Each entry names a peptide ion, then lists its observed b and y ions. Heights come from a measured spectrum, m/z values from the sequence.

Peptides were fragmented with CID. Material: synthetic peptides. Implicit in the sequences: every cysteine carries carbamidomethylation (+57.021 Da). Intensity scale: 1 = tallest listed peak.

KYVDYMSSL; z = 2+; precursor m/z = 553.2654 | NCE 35
219.134[0.39] [y2]
292.166[0.05] [b2]
306.166[0.39] [y3]
391.234[0.38] [b3]
400.686[0.08] [b6 2+]
437.206[0.53] [y4]
444.202[0.04] [b7 2+]
487.718[0.30] [b8 2+]
506.261[0.25] [b4]
600.270[0.21] [y5]
669.324[0.65] [b5]
715.297[0.34] [y6]
800.365[1.00] [b6]
814.365[0.05] [y7]
887.397[0.73] [b7]
974.429[0.74] [b8]
977.428[0.01] [y8]

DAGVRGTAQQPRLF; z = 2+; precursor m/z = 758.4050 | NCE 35
343.161[0.03] [b4]
435.271[0.03] [y3]
480.767[0.05] [y8 2+]
499.262[0.18] [b5]
509.277[0.01] [y9 2+]
532.324[1.00] [y4]
541.273[0.01] [b11 2+]
556.284[0.03] [b6]
587.328[0.03] [y10 2+]
619.323[0.11] [b12 2+]
636.862[0.02] [y11 2+]
657.331[0.09] [b7]
660.383[0.25] [y5]
675.865[0.35] [b13 2+]
700.891[0.26] [y13 2+]
728.369[0.07] [b8]
788.441[0.24] [y6]
856.427[0.12] [b9]
859.478[0.23] [y7]
960.526[0.16] [y8]
984.486[0.42] [b10]
1017.548[0.83] [y9]
1081.538[0.02] [b11]
1173.649[0.13] [y10]

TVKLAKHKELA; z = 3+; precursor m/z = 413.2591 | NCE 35
201.123[0.06] [b2]
203.139[0.01] [y2]
299.171[0.35] [y5 2+]
321.221[0.04] [b6 2+]
329.218[0.01] [b3]
363.219[0.01] [y6 2+]
389.750[0.04] [b7 2+]
398.737[0.20] [y7 2+]
442.302[0.04] [b4]
453.798[0.03] [b8 2+]
455.279[0.09] [y8 2+]
460.277[0.05] [y4]
513.340[0.05] [b5]
518.319[0.03] [b9 2+]
519.327[1.00] [y9 2+]
568.861[0.05] [y10 2+]
574.861[0.11] [b10 2+]
597.336[0.11] [y5]
641.434[0.06] [b6]
796.468[0.01] [y7]
909.552[0.01] [y8]

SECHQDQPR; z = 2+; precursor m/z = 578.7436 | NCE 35
175.119[0.06] [y1]
217.082[0.03] [b2]
272.172[0.34] [y2]
322.162[0.02] [y5 2+]
377.113[0.07] [b3]
390.691[0.11] [y6 2+]
400.230[0.60] [y3]
443.161[0.02] [b7 2+]
470.706[1.00] [y7 2+]
491.688[0.02] [b8 2+]
514.171[0.25] [b4]
515.257[0.38] [y4]
535.228[0.15] [y8 2+]
642.230[0.19] [b5]
643.316[0.40] [y5]
757.257[0.59] [b6]
780.375[0.34] [y6]
885.316[0.32] [b7]
940.405[0.11] [y7]
982.368[0.05] [b8]

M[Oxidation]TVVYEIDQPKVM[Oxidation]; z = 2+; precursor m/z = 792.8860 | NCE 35
249.090[0.10] [b2]
265.122[0.06] [y2]
348.159[0.16] [b3]
393.217[0.04] [y3]
447.227[0.22] [b4]
490.269[1.00] [y4]
569.776[0.02] [y9 2+]
610.291[0.14] [b5]
618.328[0.24] [y5]
619.310[0.07] [y10 2+]
660.829[0.04] [b11 2+]
668.844[0.03] [y11 2+]
710.363[0.24] [b12 2+]
719.368[0.13] [y12 2+]
733.355[0.55] [y6]
739.333[0.21] [b6]
846.439[0.35] [y7]
852.417[0.19] [b7]
967.444[0.28] [b8]
975.482[0.42] [y8]
1095.503[0.63] [b9]
1138.545[0.77] [y9]
1192.555[0.02] [b10]
1237.613[0.45] [y10]
1320.650[0.05] [b11]
1336.682[0.06] [y11]
1419.719[0.09] [b12]

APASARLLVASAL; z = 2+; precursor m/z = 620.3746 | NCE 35
203.139[0.08] [y2]
240.134[0.04] [b3]
290.171[0.13] [y3]
327.166[0.02] [b4]
361.208[0.23] [y4]
390.740[0.03] [b8 2+]
398.203[0.02] [b5]
421.777[0.01] [y8 2+]
440.274[0.31] [b9 2+]
457.295[0.02] [y9 2+]
460.277[0.40] [y5]
475.793[0.20] [b10 2+]
519.309[0.56] [b11 2+]
536.330[0.08] [y11 2+]
554.305[0.69] [b6]
573.361[0.09] [y6]
584.856[0.08] [y12 2+]
667.389[0.09] [b7]
686.445[0.02] [y7]
780.473[0.61] [b8]
842.546[0.04] [y8]
879.541[1.00] [b9]
913.583[0.04] [y9]
950.578[0.54] [b10]
1000.615[0.04] [y10]
1037.610[0.18] [b11]
1071.652[0.04] [y11]
1108.647[0.06] [b12]

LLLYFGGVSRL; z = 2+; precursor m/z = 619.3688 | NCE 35
227.175[0.29] [b2]
288.203[0.09] [y2]
340.259[0.28] [b3]
368.211[0.01] [y7 2+]
375.235[0.24] [y3]
449.743[0.02] [y8 2+]
474.303[0.09] [y4]
503.323[0.18] [b4]
506.285[0.20] [y9 2+]
531.325[0.34] [y5]
553.821[0.79] [b10 2+]
562.827[0.06] [y10 2+]
588.346[0.82] [y6]
650.391[0.25] [b5]
707.413[0.11] [b6]
735.415[1.00] [y7]
764.434[0.05] [b7]
863.503[0.20] [b8]
898.478[0.63] [y8]
950.535[0.08] [b9]
1011.562[0.56] [y9]
1106.636[0.02] [b10]
1124.646[0.02] [y10]

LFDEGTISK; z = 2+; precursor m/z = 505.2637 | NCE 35
234.145[0.08] [y2]
261.160[0.23] [b2]
347.229[0.02] [y3]
376.187[0.07] [b3]
448.277[0.04] [y4]
634.341[0.10] [y6]
749.368[1.00] [y7]
776.383[0.01] [b7]
896.436[0.10] [y8]

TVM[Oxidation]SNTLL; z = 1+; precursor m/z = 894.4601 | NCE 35
348.159[0.04] [b3]
435.191[0.04] [b4]
460.277[0.02] [y4]
547.309[0.04] [y5]
549.234[0.15] [b5]
650.281[0.54] [b6]
694.344[0.39] [y6]
763.365[1.00] [b7]

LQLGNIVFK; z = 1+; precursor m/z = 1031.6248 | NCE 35
294.181[0.07] [y2]
355.234[0.06] [b3]
393.250[0.13] [y3]
412.255[0.02] [b4]
506.334[0.17] [y4]
526.298[0.21] [b5]
620.377[0.13] [y5]
639.382[0.36] [b6]
677.398[0.31] [y6]
738.451[0.53] [b7]
790.482[1.00] [y7]
885.519[0.40] [b8]
918.541[0.05] [y8]

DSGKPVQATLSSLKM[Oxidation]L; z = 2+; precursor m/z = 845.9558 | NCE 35
279.137[0.06] [y2]
388.183[0.06] [b4]
407.232[0.10] [y3]
485.235[0.02] [b5]
490.278[0.02] [y9 2+]
499.269[0.04] [b10 2+]
520.316[0.04] [y4]
542.785[0.02] [b11 2+]
584.304[0.08] [b6]
586.301[0.04] [b12 2+]
607.348[0.08] [y5]
642.843[0.02] [b13 2+]
652.368[0.04] [y12 2+]
694.380[0.20] [y6]
706.891[0.04] [b14 2+]
712.362[0.08] [b7]
716.416[0.12] [y13 2+]
744.926[0.20] [y14 2+]
780.409[0.63] [b15 2+]
783.400[0.12] [b8]
788.442[1.00] [y15 2+]
807.464[0.12] [y7]
884.447[0.08] [b9]
908.512[0.10] [y8]
979.549[0.14] [y9]
997.531[0.14] [b10]
1084.563[0.08] [b11]
1107.608[0.10] [y10]
1171.595[0.06] [b12]
1206.676[0.02] [y11]
1284.679[0.24] [b13]
1303.729[0.69] [y12]
1412.774[0.20] [b14]

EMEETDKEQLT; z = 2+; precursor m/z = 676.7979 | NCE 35
233.150[0.06] [y2]
261.090[0.01] [b2]
361.208[0.01] [y3]
390.133[0.02] [b3]
417.714[0.01] [y7 2+]
432.176[0.02] [b7 2+]
482.235[0.03] [y8 2+]
490.251[0.04] [y4]
496.698[0.06] [b8 2+]
519.176[0.07] [b4]
546.756[0.03] [y9 2+]
560.727[0.24] [b9 2+]
612.277[0.24] [y10 2+]
617.269[1.00] [b10 2+]
618.346[0.09] [y5]
620.223[0.04] [b5]
733.373[0.06] [y6]
735.250[0.07] [b6]
834.420[0.06] [y7]
863.345[0.02] [b7]
963.463[0.04] [y8]
992.388[0.06] [b8]
1092.505[0.04] [y9]
1120.446[0.19] [b9]
1233.530[0.02] [b10]

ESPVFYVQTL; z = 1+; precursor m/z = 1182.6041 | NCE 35
361.208[0.01] [y3]
460.277[0.02] [y4]
560.271[0.05] [b5]
623.340[0.14] [y5]
723.335[0.39] [b6]
770.408[0.13] [y6]
822.403[1.00] [b7]
950.462[0.74] [b8]
966.529[0.40] [y8]
1051.510[0.89] [b9]